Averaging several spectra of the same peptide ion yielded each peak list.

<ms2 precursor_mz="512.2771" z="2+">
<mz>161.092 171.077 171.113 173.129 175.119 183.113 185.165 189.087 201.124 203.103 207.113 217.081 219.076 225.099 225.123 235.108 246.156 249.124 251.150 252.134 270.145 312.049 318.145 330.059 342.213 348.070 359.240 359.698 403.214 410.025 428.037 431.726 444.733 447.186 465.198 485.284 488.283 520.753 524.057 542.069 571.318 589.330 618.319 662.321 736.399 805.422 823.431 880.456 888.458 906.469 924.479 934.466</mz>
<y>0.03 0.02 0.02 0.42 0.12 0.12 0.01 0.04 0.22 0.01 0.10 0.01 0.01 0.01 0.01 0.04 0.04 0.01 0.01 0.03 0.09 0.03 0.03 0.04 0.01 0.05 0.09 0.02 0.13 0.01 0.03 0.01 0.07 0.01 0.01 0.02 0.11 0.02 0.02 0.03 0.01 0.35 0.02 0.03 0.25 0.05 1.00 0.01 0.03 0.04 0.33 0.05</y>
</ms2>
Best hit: VTSFTELAR (confident, 99%)
Modifications: none
Calculated monoisotopic mass: 1022.5397 Da
Share of listed intensity explained: 85%
Bond coverage: 8 of 8
Order not fixed by the main ion series: none
Marked peaks:
internal TS-28	161.092
internal TS-18	171.077
a2	173.129
y1	175.119
b2-18	183.113
internal TS	189.087
b2	201.124
internal SF-28	207.113
internal SF	235.108
y2	246.156
internal FT	249.124
b3-18	270.145
y3-17	342.213
y3	359.240
y6-18^2	359.698
y7-18^2	403.214
internal SFTE	465.198
y4	488.283
y5-18	571.318
y5	589.330
y6	736.399
y7-18	805.422
y7	823.431
y8-18	906.469
y8	924.479

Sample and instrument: Sampled organism(s): Escherichia coli. Fragmentation by HCD.